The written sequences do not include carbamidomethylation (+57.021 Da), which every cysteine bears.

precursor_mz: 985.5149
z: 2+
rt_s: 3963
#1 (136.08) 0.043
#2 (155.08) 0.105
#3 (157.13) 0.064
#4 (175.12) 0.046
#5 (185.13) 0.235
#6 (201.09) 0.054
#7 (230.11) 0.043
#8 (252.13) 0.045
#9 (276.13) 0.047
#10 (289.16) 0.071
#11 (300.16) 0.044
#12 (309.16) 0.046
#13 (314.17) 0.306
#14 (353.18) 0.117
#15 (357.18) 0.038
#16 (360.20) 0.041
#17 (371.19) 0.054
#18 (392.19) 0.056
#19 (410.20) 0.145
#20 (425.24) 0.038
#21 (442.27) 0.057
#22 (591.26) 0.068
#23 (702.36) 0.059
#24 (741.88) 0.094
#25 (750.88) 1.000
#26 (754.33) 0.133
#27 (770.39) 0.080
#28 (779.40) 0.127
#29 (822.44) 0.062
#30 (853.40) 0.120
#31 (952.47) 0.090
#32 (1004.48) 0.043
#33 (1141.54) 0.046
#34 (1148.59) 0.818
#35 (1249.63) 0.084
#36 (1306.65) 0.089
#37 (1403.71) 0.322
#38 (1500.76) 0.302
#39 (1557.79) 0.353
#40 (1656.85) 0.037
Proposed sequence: LAEVGPPGTPVVVYCAAGGR (firm, 99%)
Modifications: only the fixed ones; Precursor error: +3.1 ppm; Intensity explained: 91%; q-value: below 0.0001; From protein: Rhodanese domain protein (MXAN_0199, Q1DFU2); Species: Myxococcus xanthus; Residues whose order the peaks leave open: L1-A2, P10-V11, C15-A16
What each peak is: y_15 2+ (750.88), y_11 (1148.59), y_16 (1557.79), y_14 (1403.71), b_3 (314.17), y_15 (1500.76), b_2 (185.13), y_7 (754.33), y_16 2+ (779.40), y_8 (853.40), internal PPGT (353.18), internal GP (155.08), y_15-H2O 2+ (741.88), y_9 (952.47), y_13 (1306.65), y_12 (1249.63), y_16-H2O 2+ (770.39), y_3 (289.16), y_6 (591.26), a_2 (157.13), b_9 (822.44), y_14 2+ (702.36), internal AE (201.09), internal GPPG (309.16), y_1 (175.12), internal GPP (252.13), internal AEV (300.16), imm. Y (136.08), y_4 (360.20), internal AEVG (357.18), y_17 (1656.85)

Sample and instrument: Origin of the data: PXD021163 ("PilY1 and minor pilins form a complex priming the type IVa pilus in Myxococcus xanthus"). The origin of the sample is Myxococcus xanthus DK 1622. Conditions of this sample: strain: DK1622 derivative. Protein cleavage by trypsin. What were the spectra measured on? Q Exactive.